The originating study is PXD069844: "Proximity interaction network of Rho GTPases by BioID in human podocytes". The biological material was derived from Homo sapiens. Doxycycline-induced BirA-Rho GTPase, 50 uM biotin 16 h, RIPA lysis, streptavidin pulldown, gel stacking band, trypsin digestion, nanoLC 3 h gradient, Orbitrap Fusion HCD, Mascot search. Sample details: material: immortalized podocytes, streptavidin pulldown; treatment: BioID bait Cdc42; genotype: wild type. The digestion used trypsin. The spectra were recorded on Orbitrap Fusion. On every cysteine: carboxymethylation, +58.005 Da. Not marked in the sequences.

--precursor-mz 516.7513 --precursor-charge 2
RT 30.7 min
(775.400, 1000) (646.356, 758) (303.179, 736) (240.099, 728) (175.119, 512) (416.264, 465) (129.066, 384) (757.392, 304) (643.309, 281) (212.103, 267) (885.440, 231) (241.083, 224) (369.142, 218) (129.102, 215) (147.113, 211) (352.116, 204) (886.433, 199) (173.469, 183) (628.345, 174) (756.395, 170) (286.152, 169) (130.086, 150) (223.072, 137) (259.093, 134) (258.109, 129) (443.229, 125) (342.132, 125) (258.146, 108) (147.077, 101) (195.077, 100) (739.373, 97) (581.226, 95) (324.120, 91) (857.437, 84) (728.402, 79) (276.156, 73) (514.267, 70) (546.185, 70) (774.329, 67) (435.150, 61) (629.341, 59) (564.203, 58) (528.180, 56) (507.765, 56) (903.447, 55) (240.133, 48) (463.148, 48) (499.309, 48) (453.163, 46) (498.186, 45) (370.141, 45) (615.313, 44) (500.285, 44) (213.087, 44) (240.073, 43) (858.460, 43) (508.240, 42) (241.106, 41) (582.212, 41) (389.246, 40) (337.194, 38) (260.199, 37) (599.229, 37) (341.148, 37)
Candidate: EQEETIQR 0.99
Molecular formula: C41H69N13O18; Monoisotopic mass: 1031.4884 Da; Share of listed intensity explained: 60%; Source protein: Syntaxin-5 (STX5, Q13190); Protein's organism: Homo sapiens; Measured neutral mass: 1031.488 Da; Stretches of unproven order: E4-T5
Fragment assignments:
| m/z | ion |
|---|---|
| 775.400 | y6 |
| 646.356 | y5 |
| 303.179 | y2 |
| 240.099 | b2-H2O |
| 175.119 | y1 |
| 416.264 | y3 |
| 757.392 | y6-H2O |
| 885.440 | y7-H2O |
| 241.083 | b2-NH3 |
| 369.142 | b3-H2O |
| 886.433 | y7-NH3 |
| 628.345 | y5-H2O |
| 286.152 | y2-NH3 |
| 259.093 | internal-EE |
| 258.109 | b2 |
| 443.229 | y7-H2O^2+ |
| 903.447 | y7 |
| 498.186 | b4-H2O |
| 500.285 | y4-NH3 |
| 508.240 | p-NH3^2+ |
| 599.229 | b5-H2O |